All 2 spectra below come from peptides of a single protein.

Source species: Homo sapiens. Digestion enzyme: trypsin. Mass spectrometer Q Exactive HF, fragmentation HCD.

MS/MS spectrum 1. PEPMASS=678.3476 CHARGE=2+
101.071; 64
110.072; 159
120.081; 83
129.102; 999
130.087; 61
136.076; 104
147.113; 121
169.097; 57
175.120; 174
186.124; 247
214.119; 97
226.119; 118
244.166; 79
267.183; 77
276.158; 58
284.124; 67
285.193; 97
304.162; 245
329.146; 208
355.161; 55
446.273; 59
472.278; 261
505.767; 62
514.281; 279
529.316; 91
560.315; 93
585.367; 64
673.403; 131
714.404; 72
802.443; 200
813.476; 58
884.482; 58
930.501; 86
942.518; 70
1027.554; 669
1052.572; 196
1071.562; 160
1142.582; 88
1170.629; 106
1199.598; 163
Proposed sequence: (cam)-VGDPQELNGITR
Match probability: 85%
Marked peaks: y1 = 175.120, y4 = 446.273, y5 = 560.315, y6 = 673.403, y7 = 802.443, y8 = 930.501, y9 = 1027.554, y9(2+) = 514.281, y10 = 1142.582, y11 = 1199.598, b2 = 214.119, b3 = 329.146, y9-NH3(2+) = 505.767, a1 = 129.102, a2 = 186.124, int. PQ = 226.119, int. PQE = 355.161, Q immonium = 101.071

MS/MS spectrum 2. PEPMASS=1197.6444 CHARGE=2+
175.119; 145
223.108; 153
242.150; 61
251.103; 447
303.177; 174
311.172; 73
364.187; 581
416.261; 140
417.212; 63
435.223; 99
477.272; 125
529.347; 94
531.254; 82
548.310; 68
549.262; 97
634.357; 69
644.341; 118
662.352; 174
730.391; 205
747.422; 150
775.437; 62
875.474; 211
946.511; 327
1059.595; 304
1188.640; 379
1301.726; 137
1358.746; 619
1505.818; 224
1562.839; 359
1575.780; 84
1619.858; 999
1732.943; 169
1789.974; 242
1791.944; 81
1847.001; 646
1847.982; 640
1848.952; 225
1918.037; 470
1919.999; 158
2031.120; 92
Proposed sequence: SYIIAGGLGGFGLELAQW(diox)LIQR
Match probability: 90%
Marked peaks: y1 = 175.119, y2 = 303.177, y3 = 416.261, y4 = 529.347, y5 = 747.422, y6 = 875.474, y7 = 946.511, y8 = 1059.595, y9 = 1188.640, y10 = 1301.726, y11 = 1358.746, y12 = 1505.818, y13 = 1562.839, y14 = 1619.858, y15 = 1732.943, y16 = 1789.974, y17 = 1847.001, y18 = 1918.037, y19 = 2031.120, b2 = 251.103, b3 = 364.187, b4 = 477.272, b5 = 548.310, b7 = 662.352, b8 = 775.437, y5-NH3 = 730.391, b7-H2O = 644.341, a2 = 223.108, a7 = 634.357, int. IQ = 242.150, int. LAQW(diox) = 531.254

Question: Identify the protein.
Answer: Fatty acid synthase (FASN, P49327).